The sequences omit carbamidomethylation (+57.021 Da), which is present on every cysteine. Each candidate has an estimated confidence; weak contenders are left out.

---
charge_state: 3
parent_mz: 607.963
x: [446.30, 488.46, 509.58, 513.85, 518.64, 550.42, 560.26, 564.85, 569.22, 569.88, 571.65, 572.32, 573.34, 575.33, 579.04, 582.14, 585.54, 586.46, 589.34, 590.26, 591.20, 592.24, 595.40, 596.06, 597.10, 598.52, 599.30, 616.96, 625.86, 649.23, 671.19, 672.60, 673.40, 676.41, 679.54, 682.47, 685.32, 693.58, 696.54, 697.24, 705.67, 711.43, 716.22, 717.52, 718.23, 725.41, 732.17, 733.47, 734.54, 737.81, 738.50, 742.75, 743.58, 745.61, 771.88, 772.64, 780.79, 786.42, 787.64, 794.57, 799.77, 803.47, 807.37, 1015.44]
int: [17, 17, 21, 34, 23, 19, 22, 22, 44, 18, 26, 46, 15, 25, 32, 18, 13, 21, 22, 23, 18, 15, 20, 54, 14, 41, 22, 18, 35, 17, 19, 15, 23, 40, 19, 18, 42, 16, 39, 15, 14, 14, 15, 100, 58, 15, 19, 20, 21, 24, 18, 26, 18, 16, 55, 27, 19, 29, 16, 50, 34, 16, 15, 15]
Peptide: TDLEILTGGDMTEIGEK [0.99]
Modified residues: none | Elemental formula: C76H128N18O31S | Matched intensity: 23% | Bond coverage: 10 of 16 | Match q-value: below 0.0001
Ions assigned: 446.30 is y4, 569.22 is y11++, 572.32 is b5, 573.34 is b5 isotope, 575.33 is y5, 625.86 is y12++, 676.41 is y6, 682.47 is y13++, 685.32 is b6, 745.61 is b14++, 786.42 is b7, 803.47 is y15++, 807.37 is y7, 1015.44 is b10

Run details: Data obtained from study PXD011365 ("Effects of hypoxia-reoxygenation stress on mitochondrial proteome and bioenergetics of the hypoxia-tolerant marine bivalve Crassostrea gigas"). The sample derives from Magallana gigas. Experimental condition: material: gill mitochondria; extract: phosphoprotein-enriched mitochondrial proteins. Protease for the digest: trypsin. Fragment m/z values are accurate only to about 0.5.